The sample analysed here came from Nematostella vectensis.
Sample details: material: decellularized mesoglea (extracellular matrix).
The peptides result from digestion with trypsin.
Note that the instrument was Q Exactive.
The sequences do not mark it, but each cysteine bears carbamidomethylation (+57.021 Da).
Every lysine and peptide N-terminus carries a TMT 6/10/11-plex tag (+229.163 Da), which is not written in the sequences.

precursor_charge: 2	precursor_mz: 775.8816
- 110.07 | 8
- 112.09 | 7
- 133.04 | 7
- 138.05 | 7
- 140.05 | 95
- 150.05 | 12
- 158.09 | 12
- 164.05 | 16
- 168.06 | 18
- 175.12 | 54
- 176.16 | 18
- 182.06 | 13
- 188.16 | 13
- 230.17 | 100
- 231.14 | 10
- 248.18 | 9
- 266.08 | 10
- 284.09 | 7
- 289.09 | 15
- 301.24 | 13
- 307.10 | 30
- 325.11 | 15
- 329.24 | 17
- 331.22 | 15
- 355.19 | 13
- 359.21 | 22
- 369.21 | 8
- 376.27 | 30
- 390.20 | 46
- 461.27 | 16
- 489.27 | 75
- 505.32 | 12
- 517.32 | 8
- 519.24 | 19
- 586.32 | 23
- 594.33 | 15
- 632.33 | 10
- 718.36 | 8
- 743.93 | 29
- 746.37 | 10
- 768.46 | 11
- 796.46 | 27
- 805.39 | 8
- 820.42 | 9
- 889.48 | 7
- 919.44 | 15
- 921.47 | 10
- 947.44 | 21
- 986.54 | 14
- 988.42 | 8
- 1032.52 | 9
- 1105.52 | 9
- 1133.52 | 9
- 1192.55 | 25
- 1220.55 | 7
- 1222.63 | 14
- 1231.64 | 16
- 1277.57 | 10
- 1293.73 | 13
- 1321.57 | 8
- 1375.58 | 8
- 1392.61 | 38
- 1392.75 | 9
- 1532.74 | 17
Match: ECLNSGGWSGVR
Assignment confidence: very high
Formula: C62[13C]4H104N19[15N]O21S; Theoretical neutral mass: 1549.7510 Da; Precursor error: -1.5 ppm; Residues the ladder does not order: none
Matched peaks: 175.12 (y1) | 718.36 (y7) | 805.39 (y8) | 919.44 (y9) | 1032.52 (y10) | 1192.55 (y11) | 359.21 (b1) | 519.24 (b2) | 632.33 (b3) | 746.37 (b4) | 947.44 (b7) | 1133.52 (b8) | 1220.55 (b9) | 1277.57 (b10) | 158.09 (y1-17) | 331.22 (a1) | 1105.52 (a8) | 112.09 (imm R-17) | 133.04 (imm C(cam)) | 230.17 (cleaved tag)